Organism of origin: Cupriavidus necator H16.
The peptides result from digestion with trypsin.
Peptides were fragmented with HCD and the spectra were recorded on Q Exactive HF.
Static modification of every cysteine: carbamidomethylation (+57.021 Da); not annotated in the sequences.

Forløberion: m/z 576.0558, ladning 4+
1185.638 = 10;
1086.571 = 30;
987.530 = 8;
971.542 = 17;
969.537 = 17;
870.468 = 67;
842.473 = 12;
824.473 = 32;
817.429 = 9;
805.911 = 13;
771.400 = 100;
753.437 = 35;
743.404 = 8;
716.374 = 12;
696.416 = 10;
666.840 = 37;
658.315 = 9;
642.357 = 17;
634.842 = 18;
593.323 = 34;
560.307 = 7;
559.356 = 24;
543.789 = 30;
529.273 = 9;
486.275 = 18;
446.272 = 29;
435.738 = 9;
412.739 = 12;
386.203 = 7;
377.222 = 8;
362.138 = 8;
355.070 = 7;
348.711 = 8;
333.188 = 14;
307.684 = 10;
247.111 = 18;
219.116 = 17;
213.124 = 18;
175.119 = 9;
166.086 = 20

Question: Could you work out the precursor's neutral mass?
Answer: 2300.194 Da; that is (m/z − 1.00728) times 4.

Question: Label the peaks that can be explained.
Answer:
- b7, 771.400
- b8, 870.468
- y12++, 666.840
- y7, 753.437
- y11++, 593.323
- y8, 824.473
- y10++, 543.789
- y10, 1086.571
- y4, 446.272
- y5, 559.356
- y9++, 486.275
- int(VM(ox)), 247.111
- y12-CH4SO++, 634.842
- b6, 642.357
- int(VM(ox)-CO), 219.116
- b9, 969.537
- y9, 971.542
- y3, 333.188
- y13++, 716.374
- y8++, 412.739
- a8, 842.473
- y6, 696.416
- y11, 1185.638
- y1, 175.119
- b5, 529.273
- b8++, 435.738
- a7, 743.404
- y6++, 348.711
- y7++, 377.222
- int(M(ox)VD), 362.138
- b7++, 386.203

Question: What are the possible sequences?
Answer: LDRGSIEVVM(ox)VDFAGHILASR (99%)

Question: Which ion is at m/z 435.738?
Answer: The peak at m/z 435.738 is the ion b8++, which here means the first 8 residues (LDRGSIEV), charge 2+.

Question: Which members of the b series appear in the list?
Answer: b5, b6, b7, b8 and b9.

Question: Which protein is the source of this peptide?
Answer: ROK family protein (frcR, Q0K140), residues 94 to 114.